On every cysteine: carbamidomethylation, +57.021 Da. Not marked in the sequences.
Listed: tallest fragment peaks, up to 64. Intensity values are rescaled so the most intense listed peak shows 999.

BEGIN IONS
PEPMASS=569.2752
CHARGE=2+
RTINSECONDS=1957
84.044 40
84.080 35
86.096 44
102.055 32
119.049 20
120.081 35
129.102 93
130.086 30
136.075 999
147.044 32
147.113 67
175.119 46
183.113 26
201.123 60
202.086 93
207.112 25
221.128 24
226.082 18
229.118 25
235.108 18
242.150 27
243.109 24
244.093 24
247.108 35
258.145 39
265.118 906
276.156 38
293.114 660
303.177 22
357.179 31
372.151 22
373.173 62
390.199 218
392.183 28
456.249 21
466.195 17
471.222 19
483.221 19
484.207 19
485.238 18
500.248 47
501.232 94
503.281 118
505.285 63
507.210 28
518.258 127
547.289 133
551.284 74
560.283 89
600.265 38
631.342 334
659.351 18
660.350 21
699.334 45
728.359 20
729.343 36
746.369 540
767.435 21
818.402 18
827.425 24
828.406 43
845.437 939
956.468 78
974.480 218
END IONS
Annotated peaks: 84.044 imm E-H2O | 84.080 imm K-NH3 | 86.096 imm L/I | 102.055 imm E | 129.102 y1-H2O | 130.086 y1-NH3 | 136.075 imm Y | 147.113 y1 | 201.123 internal-EV-CO | 226.082 internal-NE-H2O | 229.118 internal-EV | 242.150 internal-LQ | 243.109 internal-QN | 244.093 internal-NE | 258.145 y2-H2O | 265.118 a2 | 276.156 y2 | 293.114 b2 | 357.179 internal-DLQ | 372.151 internal-QNE | 373.173 y3-NH3 | 390.199 y3 | 392.183 b3 | 456.249 internal-VDLQ | 471.222 internal-DLQN | 485.238 internal-LQNE | 500.248 y4-H2O | 501.232 y4-NH3 | 507.210 b4 | 518.258 y4 | 631.342 y5 | 728.359 y6-H2O | 729.343 y6-NH3 | 746.369 y6 | 827.425 y7-H2O | 828.406 y7-NH3 | 845.437 y7 | 956.468 y8-H2O | 974.480 y8
Plausible peptides:
* YEVDLQNEK | 99%
Modifications: none | Calculated mass: 1136.5350 Da | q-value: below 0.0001 | Species: Pisum sativum | Precursor neutral mass: 1136.536 Da | Stretches of unproven order: none

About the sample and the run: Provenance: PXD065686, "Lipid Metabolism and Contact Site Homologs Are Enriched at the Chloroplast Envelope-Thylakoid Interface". Organism: Lathyrus oleraceus. Conditions of this sample: material: chloroplast membrane fraction; extract: sucrose gradient membrane fraction, in-gel tryptic digest. The peptides result from digestion with trypsin. The instrument was Orbitrap Eclipse.